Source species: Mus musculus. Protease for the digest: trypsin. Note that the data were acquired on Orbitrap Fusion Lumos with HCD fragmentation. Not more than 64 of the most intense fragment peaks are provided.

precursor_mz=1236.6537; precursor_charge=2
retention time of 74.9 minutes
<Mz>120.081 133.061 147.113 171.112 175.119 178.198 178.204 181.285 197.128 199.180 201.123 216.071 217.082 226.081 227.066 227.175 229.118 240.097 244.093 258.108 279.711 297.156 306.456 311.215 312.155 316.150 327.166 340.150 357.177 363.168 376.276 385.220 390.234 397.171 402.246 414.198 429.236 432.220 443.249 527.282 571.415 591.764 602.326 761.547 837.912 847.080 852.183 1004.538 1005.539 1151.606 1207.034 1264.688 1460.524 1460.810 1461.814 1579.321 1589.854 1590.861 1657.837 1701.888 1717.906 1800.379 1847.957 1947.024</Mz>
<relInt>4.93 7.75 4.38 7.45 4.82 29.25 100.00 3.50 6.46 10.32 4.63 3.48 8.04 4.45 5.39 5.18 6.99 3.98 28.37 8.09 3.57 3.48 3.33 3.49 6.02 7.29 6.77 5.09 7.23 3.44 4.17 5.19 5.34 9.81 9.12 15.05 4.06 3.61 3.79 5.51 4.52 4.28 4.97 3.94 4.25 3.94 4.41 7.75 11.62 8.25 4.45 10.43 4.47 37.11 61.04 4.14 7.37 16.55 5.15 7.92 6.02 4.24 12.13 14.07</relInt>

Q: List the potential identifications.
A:
  DQIGIVEQEPVLFSTTIAENIR (high)

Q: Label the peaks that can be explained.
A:
- 1461.814: y13+i
- 1460.810: y13
- 244.093: b2
- 414.198: b4
- 1264.688: y11
- 397.171: b4-NH3
- 402.246: y3
- 1151.606: y10
- 1004.538: y9
- 1589.854: y14
- 357.177: b3
- 1717.906: y15
- 527.282: b5
- 227.066: b2-NH3
- 385.220: y3-NH3
- 340.150: b3-NH3
- 602.326: y5
- 120.081: F immonium
- 175.119: y1
- 226.081: b2-H2O

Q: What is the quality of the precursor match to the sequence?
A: +0.8 ppm, based on a calculated m/z of 1236.6527.

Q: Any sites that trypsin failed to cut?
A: Missed cleavages: none.

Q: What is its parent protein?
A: Bile salt export pump (Abcb11, Q9QY30), residues 496 to 517.